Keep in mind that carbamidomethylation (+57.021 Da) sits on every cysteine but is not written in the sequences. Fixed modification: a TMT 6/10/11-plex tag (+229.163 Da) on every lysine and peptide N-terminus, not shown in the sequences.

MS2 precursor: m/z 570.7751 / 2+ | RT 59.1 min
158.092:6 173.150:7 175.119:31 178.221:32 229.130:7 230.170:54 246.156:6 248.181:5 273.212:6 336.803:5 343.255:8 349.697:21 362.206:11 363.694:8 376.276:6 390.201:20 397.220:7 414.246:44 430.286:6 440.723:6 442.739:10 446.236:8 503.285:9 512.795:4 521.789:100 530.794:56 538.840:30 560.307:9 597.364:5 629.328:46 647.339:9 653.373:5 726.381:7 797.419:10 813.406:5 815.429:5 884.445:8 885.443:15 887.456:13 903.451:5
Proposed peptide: CLGS(ph)PAAR [near certain]
Calculated monoisotopic mass: 1139.5361 Da
Error: -0.4 ppm
Bond coverage: 6 of 7
Protein match: Tumor suppressor ARF (Cdkn2a, Q64364)
Taxon: Mus musculus
Stretches of unproven order: P5-A6
Matched peaks:
158.092,y1-NH3
175.119,y1
229.130,y2-NH3
230.170,intact tag
246.156,y2
362.206,a1
390.201,b1
397.220,y4-NH3
414.246,y4
503.285,b2
521.789,parent-H3PO4++
560.307,b3
629.328,b4-H3PO4
653.373,y7-H3PO4
726.381,b5-H3PO4
797.419,b6-H3PO4

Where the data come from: Species sampled: Mus musculus. Protein digestion was performed with trypsin. Fragmentation by HCD; spectra measured on Orbitrap Fusion Lumos.